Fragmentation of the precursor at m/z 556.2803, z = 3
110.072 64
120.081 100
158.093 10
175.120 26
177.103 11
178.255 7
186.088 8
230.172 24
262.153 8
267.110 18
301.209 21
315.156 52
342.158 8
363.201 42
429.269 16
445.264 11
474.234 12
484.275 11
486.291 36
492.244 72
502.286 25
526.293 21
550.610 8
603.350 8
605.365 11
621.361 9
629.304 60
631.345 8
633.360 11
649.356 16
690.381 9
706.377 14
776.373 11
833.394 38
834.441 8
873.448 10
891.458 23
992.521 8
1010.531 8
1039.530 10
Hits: unknown
Measured neutral mass: 1665.819 Da

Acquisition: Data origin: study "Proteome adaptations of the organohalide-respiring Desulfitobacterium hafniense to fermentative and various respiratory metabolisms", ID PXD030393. Material from Desulfitobacterium hafniense DCB-2 was analysed. The digest was prepared with trypsin. The spectra come from Orbitrap Fusion Lumos, and fragmentation was by HCD.